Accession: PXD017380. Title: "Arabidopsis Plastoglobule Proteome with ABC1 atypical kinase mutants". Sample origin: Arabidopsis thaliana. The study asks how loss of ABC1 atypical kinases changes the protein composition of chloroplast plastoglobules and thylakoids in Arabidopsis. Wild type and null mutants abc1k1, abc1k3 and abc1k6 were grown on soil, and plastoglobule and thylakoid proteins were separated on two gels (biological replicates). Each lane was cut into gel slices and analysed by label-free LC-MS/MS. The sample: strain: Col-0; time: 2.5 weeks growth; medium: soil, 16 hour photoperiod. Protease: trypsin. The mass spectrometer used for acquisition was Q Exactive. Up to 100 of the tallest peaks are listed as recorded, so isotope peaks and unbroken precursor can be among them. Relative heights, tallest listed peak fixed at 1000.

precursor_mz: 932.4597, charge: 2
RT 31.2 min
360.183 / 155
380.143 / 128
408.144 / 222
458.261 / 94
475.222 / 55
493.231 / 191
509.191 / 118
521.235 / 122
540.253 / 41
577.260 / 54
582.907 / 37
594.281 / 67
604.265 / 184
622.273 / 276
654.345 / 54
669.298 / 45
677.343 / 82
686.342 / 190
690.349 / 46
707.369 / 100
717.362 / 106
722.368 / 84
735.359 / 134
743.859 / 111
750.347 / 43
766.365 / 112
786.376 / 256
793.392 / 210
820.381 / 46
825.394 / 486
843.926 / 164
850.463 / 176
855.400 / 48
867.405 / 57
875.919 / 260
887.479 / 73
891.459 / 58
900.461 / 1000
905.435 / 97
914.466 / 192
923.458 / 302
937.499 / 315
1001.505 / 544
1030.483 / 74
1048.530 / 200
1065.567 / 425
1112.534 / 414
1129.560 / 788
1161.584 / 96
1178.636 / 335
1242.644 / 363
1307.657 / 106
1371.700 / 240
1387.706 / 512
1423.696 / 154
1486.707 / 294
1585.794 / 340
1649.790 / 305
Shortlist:
* LTYDEIQSKTYM[Oxidation]EVK - secure, 99%
Elemental formula: C82H130N18O29S; Theoretical neutral mass: 1862.8972 Da; Explained intensity: 72%; Precursor neutral mass: 1862.905 Da; Order taken from the database: T10-K15
Annotation:
900.461 p-CH4SO++
1129.560 y9
1001.505 y8
825.394 y13++
1065.567 y9-CH4SO
1112.534 y9-NH3
1242.644 y10
937.499 y8-CH4SO
1649.790 y13
923.458 p-H2O++
1486.707 y12
622.273 b5
875.919 y14++
786.376 y6
1371.700 y11
408.144 int(YDE)
793.392 y13-CH4SO++
914.466 y7
493.231 b4
686.342 y11++
604.265 b5-H2O
735.359 b6
380.143 int(TYD)
509.191 int(TYDE)
743.859 y12++
1161.584 b10-H2O
458.261 y4-CH4SO
677.343 y11-H2O++
594.281 a5
867.405 y14-NH3++
475.222 b4-H2O
654.345 y11-CH4SO++
540.253 int(KTYM[Oxidation])